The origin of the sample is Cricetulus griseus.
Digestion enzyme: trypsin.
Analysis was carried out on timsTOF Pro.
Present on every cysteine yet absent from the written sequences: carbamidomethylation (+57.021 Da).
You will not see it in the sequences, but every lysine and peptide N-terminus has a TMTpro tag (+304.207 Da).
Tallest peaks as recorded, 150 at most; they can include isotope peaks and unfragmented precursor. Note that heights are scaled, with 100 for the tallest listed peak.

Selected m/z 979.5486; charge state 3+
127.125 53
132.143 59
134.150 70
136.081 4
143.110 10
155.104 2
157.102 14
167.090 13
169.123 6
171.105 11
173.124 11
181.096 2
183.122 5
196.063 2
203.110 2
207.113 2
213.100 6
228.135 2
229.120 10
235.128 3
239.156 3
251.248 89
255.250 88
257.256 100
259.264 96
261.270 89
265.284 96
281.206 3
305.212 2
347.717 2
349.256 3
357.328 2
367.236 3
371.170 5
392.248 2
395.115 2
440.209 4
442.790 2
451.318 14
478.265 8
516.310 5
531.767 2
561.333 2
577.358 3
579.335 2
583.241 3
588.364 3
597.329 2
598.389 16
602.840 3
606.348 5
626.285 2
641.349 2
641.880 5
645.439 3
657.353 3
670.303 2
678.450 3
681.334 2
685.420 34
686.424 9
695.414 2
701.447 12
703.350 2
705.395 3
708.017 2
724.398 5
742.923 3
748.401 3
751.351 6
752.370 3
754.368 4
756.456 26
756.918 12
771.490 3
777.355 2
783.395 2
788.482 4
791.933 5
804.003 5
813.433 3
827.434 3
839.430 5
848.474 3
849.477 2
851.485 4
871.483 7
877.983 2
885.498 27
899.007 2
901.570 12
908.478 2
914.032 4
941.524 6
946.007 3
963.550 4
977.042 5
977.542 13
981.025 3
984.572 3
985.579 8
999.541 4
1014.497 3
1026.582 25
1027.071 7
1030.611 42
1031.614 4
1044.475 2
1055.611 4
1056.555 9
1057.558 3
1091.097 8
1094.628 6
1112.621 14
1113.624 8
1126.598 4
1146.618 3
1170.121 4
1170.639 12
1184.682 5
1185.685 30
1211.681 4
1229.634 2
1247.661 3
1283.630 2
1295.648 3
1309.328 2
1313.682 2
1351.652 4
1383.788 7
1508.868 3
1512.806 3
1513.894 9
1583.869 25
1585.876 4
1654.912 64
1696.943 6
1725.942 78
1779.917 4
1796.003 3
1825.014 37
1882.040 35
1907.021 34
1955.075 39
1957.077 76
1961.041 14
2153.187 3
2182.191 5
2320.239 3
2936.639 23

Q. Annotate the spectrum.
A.
127.13: tag reporter
132.14: tag reporter
134.15: tag reporter
228.14: internal-AVG
305.21: intact tag
451.32: y1
598.39: y2
606.35: y9++
641.88: b9++
645.44: b3
685.42: y3
686.42: y3 M+1
748.40: b11-NH3++
756.46: y4
756.92: b11++
885.50: y5
941.52: b16++
977.04: b17++
984.57: y6
1026.58: b18++
1055.61: y7
1091.10: b19++
1094.63: y8-H2O
1112.62: y8
1113.62: y8 M+1
1126.60: b20++
1146.62: y20++
1170.12: b21++
1185.69: b8
1211.68: y9
1383.79: b10
1512.81: b11
1583.87: b12
1654.91: b13
1725.94: b14
1825.01: b15
1882.04: b16
2936.64: precursor

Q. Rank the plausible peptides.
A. RLAPITNDPTEAAAVGAVEASFK (confident)